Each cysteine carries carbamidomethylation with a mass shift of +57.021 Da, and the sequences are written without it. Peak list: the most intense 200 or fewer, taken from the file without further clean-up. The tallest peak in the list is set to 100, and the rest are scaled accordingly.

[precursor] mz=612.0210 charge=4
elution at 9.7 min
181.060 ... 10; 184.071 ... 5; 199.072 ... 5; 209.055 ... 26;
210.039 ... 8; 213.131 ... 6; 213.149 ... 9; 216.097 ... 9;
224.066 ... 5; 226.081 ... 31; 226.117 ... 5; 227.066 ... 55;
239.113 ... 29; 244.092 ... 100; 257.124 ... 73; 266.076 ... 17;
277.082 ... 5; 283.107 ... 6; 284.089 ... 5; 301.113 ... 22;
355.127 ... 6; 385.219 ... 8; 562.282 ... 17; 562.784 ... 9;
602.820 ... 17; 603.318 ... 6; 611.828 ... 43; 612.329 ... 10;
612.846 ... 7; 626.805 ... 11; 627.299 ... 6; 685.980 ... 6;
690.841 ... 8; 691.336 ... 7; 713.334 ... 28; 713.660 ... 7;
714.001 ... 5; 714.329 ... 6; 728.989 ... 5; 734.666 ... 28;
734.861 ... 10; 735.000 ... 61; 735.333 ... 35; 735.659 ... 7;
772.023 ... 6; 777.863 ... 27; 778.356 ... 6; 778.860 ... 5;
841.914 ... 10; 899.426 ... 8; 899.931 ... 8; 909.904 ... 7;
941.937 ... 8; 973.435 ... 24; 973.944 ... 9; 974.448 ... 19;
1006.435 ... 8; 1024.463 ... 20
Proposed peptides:
1. DQGAEM(ox)DKSSQETQRSEHKTH | 0.99
Modifications: oxidation on M6; Formula: C95H153N33O41S; Error: -3.0 ppm; Cleavages seen: 9 of 20; Source protein: Perilipin-2 (PLIN2, Q99541); Protein positions: 417-437; Measured neutral mass: 2444.055 Da
Explained peaks: 216.097 a2, 226.081 b2-H2O, 227.066 b2-NH3, 239.113 y2-H2O, 244.092 b2, 257.124 y2, 283.107 b3-H2O, 284.089 b3-NH3, 301.113 b3, 355.127 b4-NH3, 385.219 y3, 562.282 y9²⁺, 562.784 y9²⁺ isotope, 626.805 y10²⁺, 734.666 y19³⁺, 735.000 y19³⁺ isotope, 735.333 y19³⁺ 2nd isotope, 777.863 y13²⁺, 841.914 y14²⁺, 899.426 y15²⁺, 899.931 y15²⁺ isotope

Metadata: The sample material stems from Homo sapiens. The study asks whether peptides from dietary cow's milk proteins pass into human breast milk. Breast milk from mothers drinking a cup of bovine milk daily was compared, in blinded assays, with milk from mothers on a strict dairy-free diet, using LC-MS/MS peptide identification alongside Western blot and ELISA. Recorded for this sample: material: breast milk. The data were collected using HCD fragmentation.